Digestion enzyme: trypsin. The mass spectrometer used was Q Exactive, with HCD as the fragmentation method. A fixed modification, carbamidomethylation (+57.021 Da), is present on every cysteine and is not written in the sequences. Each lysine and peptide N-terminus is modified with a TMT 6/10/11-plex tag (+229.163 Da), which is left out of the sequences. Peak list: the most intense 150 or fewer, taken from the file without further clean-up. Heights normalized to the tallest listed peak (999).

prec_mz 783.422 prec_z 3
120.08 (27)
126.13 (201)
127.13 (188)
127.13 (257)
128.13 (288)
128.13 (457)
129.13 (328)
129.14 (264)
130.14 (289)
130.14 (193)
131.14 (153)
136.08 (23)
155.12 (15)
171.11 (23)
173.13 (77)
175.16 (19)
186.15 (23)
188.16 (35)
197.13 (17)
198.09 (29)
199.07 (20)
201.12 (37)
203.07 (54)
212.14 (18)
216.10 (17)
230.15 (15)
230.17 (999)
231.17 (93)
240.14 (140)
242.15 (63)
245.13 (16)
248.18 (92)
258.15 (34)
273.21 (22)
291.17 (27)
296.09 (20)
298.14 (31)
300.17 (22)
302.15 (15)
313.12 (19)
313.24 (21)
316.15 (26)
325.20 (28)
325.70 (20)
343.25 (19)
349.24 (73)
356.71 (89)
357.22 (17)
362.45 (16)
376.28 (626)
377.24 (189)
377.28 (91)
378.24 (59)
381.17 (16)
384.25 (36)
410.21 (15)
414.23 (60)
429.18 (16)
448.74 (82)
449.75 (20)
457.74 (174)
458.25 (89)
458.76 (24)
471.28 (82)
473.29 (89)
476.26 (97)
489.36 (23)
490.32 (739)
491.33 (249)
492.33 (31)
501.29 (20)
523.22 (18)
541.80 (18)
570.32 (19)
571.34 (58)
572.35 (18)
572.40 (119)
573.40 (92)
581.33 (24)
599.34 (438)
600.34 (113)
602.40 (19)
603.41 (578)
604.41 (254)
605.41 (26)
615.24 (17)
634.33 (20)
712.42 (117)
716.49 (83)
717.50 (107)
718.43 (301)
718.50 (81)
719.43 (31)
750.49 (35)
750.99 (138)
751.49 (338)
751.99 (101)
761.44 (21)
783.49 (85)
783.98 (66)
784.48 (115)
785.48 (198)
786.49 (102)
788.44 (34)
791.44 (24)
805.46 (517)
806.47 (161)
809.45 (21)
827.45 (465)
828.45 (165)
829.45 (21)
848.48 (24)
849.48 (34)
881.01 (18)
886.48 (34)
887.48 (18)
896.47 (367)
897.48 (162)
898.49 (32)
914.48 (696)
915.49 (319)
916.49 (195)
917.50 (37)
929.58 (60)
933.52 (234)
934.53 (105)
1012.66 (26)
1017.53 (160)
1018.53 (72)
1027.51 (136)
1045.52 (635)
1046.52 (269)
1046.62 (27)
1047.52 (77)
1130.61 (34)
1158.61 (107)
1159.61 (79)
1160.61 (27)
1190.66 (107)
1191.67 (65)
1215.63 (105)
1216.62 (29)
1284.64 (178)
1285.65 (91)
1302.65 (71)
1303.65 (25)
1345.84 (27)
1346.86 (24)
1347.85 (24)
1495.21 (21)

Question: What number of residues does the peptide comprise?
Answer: Peptide length = 18 residues.

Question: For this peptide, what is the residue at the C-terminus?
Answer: K, lysine.

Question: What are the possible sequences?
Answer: PGSQLDSMLGSLQSDLNK
Chance of being right: 99%

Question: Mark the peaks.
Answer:
  126.13 tag reporter
  127.13 tag reporter
  127.13 tag reporter
  128.13 tag reporter
  128.13 tag reporter
  129.13 tag reporter
  129.14 tag reporter
  130.14 tag reporter
  130.14 tag reporter
  131.14 tag reporter
  171.11 internal LG
  173.13 internal SL-CO
  198.09 internal SQ-H2O
  201.12 internal SL
  203.07 internal DS
  216.10 internal SQ
  230.17 tag ion
  231.17 tag ion isotope
  240.14 internal LGS-H2O
  242.15 internal QL
  245.13 internal ML
  258.15 internal LGS
  298.14 internal LDS-H2O
  302.15 internal MLG
  316.15 internal LDS
  376.28 y1+
  377.28 y1+ isotope
  384.25 b2+
  471.28 b3+
  473.29 y2-NH3+
  490.32 y2+
  491.33 y2+ isotope
  492.33 y2+ 2nd isotope
  571.34 a4+
  581.33 b4-H2O+
  599.34 b4+
  600.34 b4+ isotope
  603.41 y3+
  604.41 y3+ isotope
  605.41 y3+ 2nd isotope
  712.42 b5+
  718.43 y4+
  719.43 y4+ isotope
  788.44 y5-NH3+
  805.46 y5+
  806.47 y5+ isotope
  827.45 b6+
  828.45 b6+ isotope
  829.45 b6+ 2nd isotope
  896.47 b7-H2O+
  897.48 b7-H2O+ isotope
  898.49 b7-H2O+ 2nd isotope
  914.48 b7+
  915.49 b7+ isotope
  916.49 b7+ 2nd isotope
  917.50 b7+ 3rd isotope
  933.52 y6+
  934.53 y6+ isotope
  1017.53 a8+
  1018.53 a8+ isotope
  1027.51 b8-H2O+
  1045.52 b8+
  1046.52 b8+ isotope
  1047.52 b8+ 2nd isotope
  1130.61 a9+
  1158.61 b9+
  1159.61 b9+ isotope
  1160.61 b9+ 2nd isotope
  1190.66 y9+
  1191.67 y9+ isotope
  1215.63 b10+
  1216.62 b10+ isotope
  1284.64 b11-H2O+
  1285.65 b11-H2O+ isotope
  1302.65 b11+
  1303.65 b11+ isotope